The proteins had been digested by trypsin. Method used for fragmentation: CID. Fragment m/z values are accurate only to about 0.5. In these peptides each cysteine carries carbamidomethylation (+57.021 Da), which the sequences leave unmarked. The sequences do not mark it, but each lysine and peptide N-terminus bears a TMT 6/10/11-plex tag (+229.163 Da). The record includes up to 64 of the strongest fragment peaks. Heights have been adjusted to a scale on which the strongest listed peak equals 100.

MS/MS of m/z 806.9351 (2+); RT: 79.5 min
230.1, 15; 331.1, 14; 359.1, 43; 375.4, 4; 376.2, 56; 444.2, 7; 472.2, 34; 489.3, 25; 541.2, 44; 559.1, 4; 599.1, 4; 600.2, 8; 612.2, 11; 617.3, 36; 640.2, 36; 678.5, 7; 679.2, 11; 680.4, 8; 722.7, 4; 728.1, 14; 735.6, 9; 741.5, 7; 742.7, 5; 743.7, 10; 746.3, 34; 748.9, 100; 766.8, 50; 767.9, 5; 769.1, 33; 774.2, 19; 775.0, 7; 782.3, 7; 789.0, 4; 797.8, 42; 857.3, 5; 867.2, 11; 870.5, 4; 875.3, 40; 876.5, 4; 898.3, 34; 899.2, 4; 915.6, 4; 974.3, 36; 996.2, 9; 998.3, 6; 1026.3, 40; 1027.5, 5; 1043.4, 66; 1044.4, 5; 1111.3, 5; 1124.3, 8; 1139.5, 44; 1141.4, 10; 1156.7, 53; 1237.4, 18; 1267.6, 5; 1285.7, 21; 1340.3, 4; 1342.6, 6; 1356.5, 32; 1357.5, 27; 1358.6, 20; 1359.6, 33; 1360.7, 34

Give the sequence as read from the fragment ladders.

From precursor m/z 806.9351 and charge 2+, the neutral mass comes to 1611.856 Da.

y ladder as read from the C-terminus, with water plus a proton (19.018) as the base:
y1 376.2: +357.2 = K(+229.16)
y2 489.3: +113.1 = L/I
y3 617.3: +128.0 = Q
y4 746.3: +129.0 = E
y5 875.3: +129.0 = E
y6 974.3: +99.0 = V
y? 1141.4: +167.1 = an unread stretch
Step from the last y ion to MH+: 471.5 = maybe E + L/I, or N + Q, after taking off the terminal +229.16; order not shown

For the b series, read from the N-terminus and start from a proton (1.007):
b1 359.1: +358.1 = E with the terminal +229.16
b2 472.2: +113.1 = L/I
b? 867.2: +395.0 = an unread stretch
b? 996.2: +129.0 = E
b? 1124.3: +128.1 = Q
b? 1237.4: +113.1 = L/I
What remains between the final b ion and the whole peptide (MH+, less water)? 357.5 = K(+229.16)

These singly charged ions give only part of the sequence: EL[167.1]VEEQLK. I and L are not distinguished.

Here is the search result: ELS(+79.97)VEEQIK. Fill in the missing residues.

Gap 167.1 -> S(+79.97) (166.998)
The peptide's calculated mass is 1611.853 Da.

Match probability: 99%
Assigned peaks: {"a1": 331.1, "b1": 359.1, "y1": 376.2, "a2": 444.2, "b2": 472.2, "y2": 489.3, "b3-H3PO4": 541.2, "y3": 617.3, "y4": 746.3, "precursor-H2O^2+": 797.8, "b5": 867.2, "y5": 875.3, "y5 iso1": 876.5, "y6": 974.3, "b6": 996.2, "b7": 1124.3, "b8-H3PO4": 1139.5, "y7": 1141.4, "y8-H3PO4": 1156.7, "b8": 1237.4}